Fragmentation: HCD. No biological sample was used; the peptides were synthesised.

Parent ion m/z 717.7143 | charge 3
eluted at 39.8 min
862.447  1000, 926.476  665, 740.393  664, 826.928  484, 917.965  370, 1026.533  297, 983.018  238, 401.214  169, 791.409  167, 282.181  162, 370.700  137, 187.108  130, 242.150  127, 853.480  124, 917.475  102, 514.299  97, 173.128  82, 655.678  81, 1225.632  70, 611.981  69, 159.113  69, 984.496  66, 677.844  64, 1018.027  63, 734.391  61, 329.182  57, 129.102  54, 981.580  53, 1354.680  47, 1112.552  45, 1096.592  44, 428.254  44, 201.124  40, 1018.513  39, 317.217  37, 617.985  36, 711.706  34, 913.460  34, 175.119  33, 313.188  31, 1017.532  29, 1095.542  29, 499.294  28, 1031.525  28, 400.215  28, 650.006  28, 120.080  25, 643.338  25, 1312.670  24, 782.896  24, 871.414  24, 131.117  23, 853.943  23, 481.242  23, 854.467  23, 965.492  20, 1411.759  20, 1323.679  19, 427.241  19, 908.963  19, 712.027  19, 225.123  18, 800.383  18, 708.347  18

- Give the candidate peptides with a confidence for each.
  VSIQAANLEEDKLPEIPER
Certainty: confident, 99%

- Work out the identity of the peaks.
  {"175.12": "y1", "401.21": "y3", "514.30": "y4", "643.34": "y5", "740.39": "y6", "370.70": "y6++", "853.48": "y7", "427.24": "y7++", "981.58": "y8", "1096.59": "y9", "1225.63": "y10", "1354.68": "y11", "677.84": "y11++", "734.39": "y12++", "791.41": "y13++", "826.93": "y14++", "862.45": "y15++", "617.99": "y16+++", "983.02": "y17++", "655.68": "y17+++", "1026.53": "y18++", "187.11": "b2", "428.25": "b4", "499.29": "b5", "1411.76": "b13", "782.90": "y13-NH3++", "853.94": "y15-NH3++", "917.48": "y16-H2O++", "917.97": "y16-NH3++", "1017.53": "y18-H2O++", "1018.03": "y18-NH3++", "282.18": "b3-H2O", "159.11": "a2", "711.71": "precursor-H2O+++", "712.03": "precursor-NH3+++", "173.13": "internal SI-CO", "201.12": "internal SI", "242.15": "internal IQ", "313.19": "internal IQA", "329.18": "internal SIQ"}